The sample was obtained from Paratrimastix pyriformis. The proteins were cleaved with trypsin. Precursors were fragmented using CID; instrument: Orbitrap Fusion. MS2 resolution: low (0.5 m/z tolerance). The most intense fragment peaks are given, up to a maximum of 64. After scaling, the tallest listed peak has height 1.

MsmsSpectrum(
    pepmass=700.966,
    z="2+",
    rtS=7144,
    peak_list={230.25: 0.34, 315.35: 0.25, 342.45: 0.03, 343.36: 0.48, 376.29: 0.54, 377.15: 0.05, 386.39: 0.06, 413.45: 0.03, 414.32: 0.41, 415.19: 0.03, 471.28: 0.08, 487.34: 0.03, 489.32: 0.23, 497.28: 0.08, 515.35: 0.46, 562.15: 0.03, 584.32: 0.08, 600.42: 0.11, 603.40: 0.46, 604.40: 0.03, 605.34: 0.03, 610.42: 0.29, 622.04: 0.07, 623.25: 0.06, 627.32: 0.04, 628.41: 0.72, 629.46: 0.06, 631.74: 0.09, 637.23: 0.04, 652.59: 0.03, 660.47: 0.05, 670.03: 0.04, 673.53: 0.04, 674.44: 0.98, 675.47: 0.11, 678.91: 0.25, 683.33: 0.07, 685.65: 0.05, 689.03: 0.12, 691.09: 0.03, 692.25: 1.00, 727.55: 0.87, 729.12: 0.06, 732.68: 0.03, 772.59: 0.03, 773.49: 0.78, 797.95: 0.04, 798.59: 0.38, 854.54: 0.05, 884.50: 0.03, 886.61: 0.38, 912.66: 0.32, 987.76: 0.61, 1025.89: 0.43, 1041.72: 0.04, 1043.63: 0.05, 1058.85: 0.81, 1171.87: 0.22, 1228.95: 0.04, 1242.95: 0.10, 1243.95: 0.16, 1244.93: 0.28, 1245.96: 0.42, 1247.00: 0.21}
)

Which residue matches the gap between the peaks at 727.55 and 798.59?
The distance between the peaks is 71.04, which fits the residue mass of alanine (A), 71.04.

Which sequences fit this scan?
{"(tmt)-IATLVANIK(tmt)": 0.99}

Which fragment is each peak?
376.29 is y1+, 489.32 is y2+, 603.40 is y3+, 674.44 is y4+, 773.49 is y5+, 886.61 is y6+, 987.76 is y7+, 1058.85 is y8+, 343.36 is b1+, 414.32 is b2+, 515.35 is b3+, 628.41 is b4+, 727.55 is b5+, 798.59 is b6+, 912.66 is b7+, 471.28 is y2-H2O+, 1041.72 is y8-NH3+, 497.28 is b3-H2O+, 610.42 is b4-H2O+, 315.35 is a1+, 386.39 is a2+, 487.34 is a3+, 600.42 is a4+, 884.50 is a7+, 692.25 is p-H2O++, 377.15 is y1+ M+1, 415.19 is b2+ M+1, 604.40 is y3+ M+1, 629.46 is b4+ M+1, 675.47 is y4+ M+1

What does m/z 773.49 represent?
At m/z 773.49 the ion is y5+, which denotes the last 5 residues (VANIK), charge 1+.

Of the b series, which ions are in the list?
b1, b2, b3, b4, b5, b6 and b7.

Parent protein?
Arp2/3 complex 34 kDa subunit (PAPYR_7674, A0ABQ8UEU1), residues 72 to 80.

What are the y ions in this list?
y1, y2, y3, y4, y5, y6, y7 and y8.